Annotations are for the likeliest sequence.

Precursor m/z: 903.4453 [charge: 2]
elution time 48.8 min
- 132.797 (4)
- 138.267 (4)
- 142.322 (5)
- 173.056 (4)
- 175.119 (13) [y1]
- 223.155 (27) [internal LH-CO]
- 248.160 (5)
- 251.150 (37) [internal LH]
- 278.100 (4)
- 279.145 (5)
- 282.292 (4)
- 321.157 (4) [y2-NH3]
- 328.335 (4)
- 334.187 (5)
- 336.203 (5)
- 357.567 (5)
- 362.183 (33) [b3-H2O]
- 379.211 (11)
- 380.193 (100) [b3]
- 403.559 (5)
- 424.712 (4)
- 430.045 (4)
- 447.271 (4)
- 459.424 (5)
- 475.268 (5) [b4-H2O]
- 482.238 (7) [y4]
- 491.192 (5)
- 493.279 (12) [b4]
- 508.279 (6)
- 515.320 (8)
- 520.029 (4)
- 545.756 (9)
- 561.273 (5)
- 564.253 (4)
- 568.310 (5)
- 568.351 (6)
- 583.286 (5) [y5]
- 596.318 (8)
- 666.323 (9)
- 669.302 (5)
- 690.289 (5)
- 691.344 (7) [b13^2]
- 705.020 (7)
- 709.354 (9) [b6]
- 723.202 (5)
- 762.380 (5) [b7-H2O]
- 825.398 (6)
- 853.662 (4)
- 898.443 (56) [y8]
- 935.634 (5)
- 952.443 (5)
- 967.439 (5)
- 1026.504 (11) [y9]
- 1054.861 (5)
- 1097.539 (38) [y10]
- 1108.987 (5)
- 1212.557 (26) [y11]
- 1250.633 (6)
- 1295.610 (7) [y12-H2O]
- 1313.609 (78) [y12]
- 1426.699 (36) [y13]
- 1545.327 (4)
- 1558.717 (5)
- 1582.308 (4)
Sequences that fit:
* ELHITDAQPAFTGSYR (99%)
Molecular formula: C80H120N22O26
Calculated monoisotopic mass: 1804.8744 Da
Precursor error: +0.9 ppm
Matched intensity: 69%
Bonds covered: 10 of 15
Protein match: Myosin-binding protein C, cardiac-type (MYBPC3, Q14896)
Position in protein: 223-238
Protein's organism: Homo sapiens
Residues whose order the peaks leave open: E1-H3, P9-F11, S14-Y15

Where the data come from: Material from Homo sapiens was analysed. Sample details: clinical group: histologically normal; time: adult; material: heart; extract: basic reversed-phase peptide fractionation; method: basic reversed-phase fractionation, LTQ Orbitrap Elite; fraction: 05. How were the ions fragmented? By HCD.